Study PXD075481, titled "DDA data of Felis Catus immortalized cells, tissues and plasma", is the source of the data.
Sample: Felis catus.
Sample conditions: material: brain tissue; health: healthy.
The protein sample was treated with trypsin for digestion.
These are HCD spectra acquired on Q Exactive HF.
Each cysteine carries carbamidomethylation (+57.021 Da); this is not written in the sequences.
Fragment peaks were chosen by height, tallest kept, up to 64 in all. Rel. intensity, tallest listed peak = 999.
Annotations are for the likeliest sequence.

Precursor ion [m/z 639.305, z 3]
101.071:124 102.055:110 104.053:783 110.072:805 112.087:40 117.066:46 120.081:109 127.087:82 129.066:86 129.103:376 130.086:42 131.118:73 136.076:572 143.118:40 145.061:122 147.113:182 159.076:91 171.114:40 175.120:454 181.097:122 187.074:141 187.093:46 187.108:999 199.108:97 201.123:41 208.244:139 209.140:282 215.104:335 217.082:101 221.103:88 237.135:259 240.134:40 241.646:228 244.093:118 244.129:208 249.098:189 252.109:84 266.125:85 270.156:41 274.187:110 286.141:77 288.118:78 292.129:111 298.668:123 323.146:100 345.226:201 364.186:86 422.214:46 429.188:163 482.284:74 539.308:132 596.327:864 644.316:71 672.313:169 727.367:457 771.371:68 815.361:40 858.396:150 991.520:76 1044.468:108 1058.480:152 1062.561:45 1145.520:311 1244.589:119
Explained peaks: y1 175.120; y2 274.187; y3 345.226; y4 482.284; y4 2+ 241.646; y5 539.308; y5 2+ 270.156; y6 596.327; y6 2+ 298.668; y7 727.367; y7 2+ 364.186; y8 858.396; y10 1044.468; y11 1145.520; y12 1244.589; b2 145.061; b3 244.129; b6 672.313; b7 771.371; b10 1058.480; a2 117.066; a6 644.316; internal-AV-CO 143.118; internal-TG 159.076; internal-AV 171.114; internal-VT 201.123; internal-HV-CO 209.140; internal-HV 237.135; internal-GGH 252.109; internal-QH 266.125; internal-TGE 288.118; internal-YQ 292.129; internal-GGHA 323.146; internal-YQH 429.188; imm(Q) 101.071; imm(E) 102.055; imm(M) 104.053; imm(H) 110.072; imm(R-NH3) 112.087; imm(Y) 136.076
Matches:
- SGVYQHVTGEMMGGHAVR 99%
Matched intensity: 69%; Cleavages seen: 13 of 17; From protein: Cathepsin B (CTSB, A0ABI7WT34); Measured neutral mass: 1914.893 Da